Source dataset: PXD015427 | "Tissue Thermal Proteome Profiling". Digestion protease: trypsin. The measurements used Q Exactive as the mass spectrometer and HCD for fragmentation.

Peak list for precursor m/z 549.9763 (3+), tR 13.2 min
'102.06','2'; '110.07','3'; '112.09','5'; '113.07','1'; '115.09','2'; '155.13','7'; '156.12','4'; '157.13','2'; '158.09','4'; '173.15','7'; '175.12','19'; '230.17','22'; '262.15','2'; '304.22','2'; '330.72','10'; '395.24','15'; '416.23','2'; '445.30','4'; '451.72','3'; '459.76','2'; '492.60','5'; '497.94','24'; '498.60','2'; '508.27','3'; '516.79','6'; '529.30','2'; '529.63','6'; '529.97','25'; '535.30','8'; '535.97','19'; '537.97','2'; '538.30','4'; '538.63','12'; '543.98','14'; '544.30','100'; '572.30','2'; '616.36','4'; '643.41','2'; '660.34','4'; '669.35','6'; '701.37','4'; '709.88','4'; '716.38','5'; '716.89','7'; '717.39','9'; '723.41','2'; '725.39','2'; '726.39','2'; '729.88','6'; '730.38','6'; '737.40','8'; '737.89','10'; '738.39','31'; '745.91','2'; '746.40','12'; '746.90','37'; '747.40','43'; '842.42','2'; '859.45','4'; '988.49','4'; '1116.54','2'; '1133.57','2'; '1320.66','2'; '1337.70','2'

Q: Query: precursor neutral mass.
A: It is 1646.907 Da, since (m/z − 1.00728) × 3 gives that value.

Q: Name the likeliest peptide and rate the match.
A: [+229.1629]-TRENEEQK[+229.1629]R (prob. 98%)

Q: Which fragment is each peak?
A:
* 544.30 = parent-NH3+++
* 230.17 = intact tag
* 175.12 = y1+
* 395.24 = y4++
* 543.98 = parent-H2O+++
* 330.72 = y3++
* 737.40 = b8++
* 516.79 = y6++
* 112.09 = R-NH3 immonium
* 859.45 = b5+
* 988.49 = b6+
* 158.09 = y1-NH3+
* 616.36 = b3+
* 508.27 = y6-NH3++
* 459.76 = y5++
* 1116.54 = b7+
* 842.42 = b5-NH3+
* 102.06 = E immonium
* 572.30 = y7-H2O++
* 643.41 = y3-NH3+

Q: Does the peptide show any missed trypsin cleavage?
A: 2 left uncut: after R2 and K8.

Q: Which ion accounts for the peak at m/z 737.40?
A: Peak m/z 737.40 -> b8++: the first 8 residues (TRENEEQK), charge 2+.